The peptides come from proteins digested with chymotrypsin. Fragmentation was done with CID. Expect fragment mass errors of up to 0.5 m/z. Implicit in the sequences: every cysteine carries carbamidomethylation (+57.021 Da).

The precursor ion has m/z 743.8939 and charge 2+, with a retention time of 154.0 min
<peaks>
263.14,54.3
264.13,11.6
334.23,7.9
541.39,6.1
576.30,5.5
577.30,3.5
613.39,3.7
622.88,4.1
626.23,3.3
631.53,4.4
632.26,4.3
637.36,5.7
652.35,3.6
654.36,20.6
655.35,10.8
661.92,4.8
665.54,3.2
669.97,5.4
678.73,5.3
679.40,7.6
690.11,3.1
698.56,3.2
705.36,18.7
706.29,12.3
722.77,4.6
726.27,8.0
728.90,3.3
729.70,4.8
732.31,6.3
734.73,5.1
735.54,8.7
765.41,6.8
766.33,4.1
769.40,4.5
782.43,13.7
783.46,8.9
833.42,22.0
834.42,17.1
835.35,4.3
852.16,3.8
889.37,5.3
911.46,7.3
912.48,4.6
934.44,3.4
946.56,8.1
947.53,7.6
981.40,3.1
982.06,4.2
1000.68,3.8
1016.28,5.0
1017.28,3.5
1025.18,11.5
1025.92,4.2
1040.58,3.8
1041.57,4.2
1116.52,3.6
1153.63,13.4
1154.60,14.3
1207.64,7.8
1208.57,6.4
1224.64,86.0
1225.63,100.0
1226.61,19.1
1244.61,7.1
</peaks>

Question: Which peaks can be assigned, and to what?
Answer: y2 at 263.14, y3 at 334.23, b5 at 541.39, y5 at 576.30, b6-NH3 at 637.36, b6 at 654.36, b6 isotope at 655.35, y6 at 705.36, b7-NH3 at 765.41, b7-NH3 isotope at 766.33, b7 at 782.43, b7 isotope at 783.46, y7 at 833.42, b8 at 911.46, b8 isotope at 912.48, y8 at 946.56, b9 at 1040.58, b10 at 1153.63, b11-NH3 at 1207.64, b11-NH3 isotope at 1208.57, b11 at 1224.64, y11 at 1244.61

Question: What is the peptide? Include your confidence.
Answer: {"IELNALQEELAPF": "almost certain, 99%"}

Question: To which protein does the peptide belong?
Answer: Glutathione peroxidase 3 (GPX3, P22352), residues 80 to 92.